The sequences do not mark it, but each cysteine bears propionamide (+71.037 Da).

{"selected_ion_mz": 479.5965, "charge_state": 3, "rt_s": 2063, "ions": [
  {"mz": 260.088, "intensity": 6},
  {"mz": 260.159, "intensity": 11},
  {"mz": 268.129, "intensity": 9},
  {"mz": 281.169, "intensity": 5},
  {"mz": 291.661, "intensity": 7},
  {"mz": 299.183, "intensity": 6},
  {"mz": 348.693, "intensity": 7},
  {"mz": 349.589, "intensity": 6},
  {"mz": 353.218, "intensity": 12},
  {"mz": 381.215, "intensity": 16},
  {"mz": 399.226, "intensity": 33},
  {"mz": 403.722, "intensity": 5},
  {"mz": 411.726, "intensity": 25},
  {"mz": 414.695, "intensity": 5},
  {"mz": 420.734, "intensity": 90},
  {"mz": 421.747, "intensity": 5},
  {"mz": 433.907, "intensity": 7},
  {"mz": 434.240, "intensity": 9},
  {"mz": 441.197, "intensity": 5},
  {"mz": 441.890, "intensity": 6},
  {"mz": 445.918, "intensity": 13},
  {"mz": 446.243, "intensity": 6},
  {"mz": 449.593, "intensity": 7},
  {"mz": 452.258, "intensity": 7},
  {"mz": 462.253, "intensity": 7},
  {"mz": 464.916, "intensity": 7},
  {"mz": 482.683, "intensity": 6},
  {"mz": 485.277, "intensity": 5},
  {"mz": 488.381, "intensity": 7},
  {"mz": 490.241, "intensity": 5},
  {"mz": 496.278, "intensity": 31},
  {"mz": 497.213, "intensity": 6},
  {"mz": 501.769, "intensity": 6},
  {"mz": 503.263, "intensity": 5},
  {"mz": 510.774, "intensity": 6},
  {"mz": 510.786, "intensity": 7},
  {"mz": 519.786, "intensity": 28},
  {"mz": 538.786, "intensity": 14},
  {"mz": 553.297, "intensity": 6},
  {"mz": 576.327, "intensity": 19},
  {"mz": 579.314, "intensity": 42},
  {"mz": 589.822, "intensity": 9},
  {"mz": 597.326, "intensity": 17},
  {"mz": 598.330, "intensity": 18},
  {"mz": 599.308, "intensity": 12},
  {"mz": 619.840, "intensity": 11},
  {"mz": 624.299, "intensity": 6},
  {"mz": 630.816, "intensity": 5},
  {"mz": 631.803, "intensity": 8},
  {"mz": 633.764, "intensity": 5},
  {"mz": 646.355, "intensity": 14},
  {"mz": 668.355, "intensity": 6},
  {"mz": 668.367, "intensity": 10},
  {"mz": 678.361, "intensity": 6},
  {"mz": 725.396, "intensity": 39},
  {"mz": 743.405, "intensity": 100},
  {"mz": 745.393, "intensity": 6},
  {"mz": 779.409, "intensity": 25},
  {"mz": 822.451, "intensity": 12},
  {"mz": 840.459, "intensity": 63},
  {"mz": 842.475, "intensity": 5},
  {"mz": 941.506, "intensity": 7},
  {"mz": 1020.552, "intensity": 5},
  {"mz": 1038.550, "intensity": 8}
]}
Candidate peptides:
1. TPSLPTPPTREP(ox)K	more likely than not, 70%
Fragment assignments: y2 260.16, y5 646.36, y6 743.41, y7 840.46, y7^2+ 420.73, y8 941.51, y9 1038.55, y9^2+ 519.79, y10^2+ 576.33, y11^2+ 619.84, y12^2+ 668.37, y12^3+ 445.92, b4 399.23, b5 496.28, b6 597.33, y6-H2O 725.40, y7-H2O 822.45, y7-H2O^2+ 411.73, y8-H2O^2+ 462.25, y9-H2O 1020.55, y9-H2O^2+ 510.77, b3-H2O 268.13, b4-H2O 381.22, b6-H2O 579.31

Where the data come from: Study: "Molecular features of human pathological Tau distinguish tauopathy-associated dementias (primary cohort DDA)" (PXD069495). Organism: Homo sapiens. Sample conditions: material: cerebral cortex; clinical group: Alzheimer disease; extract: sarkosyl-insoluble fraction. Digestion was done with trypsin. The mass spectrometer was timsTOF Pro.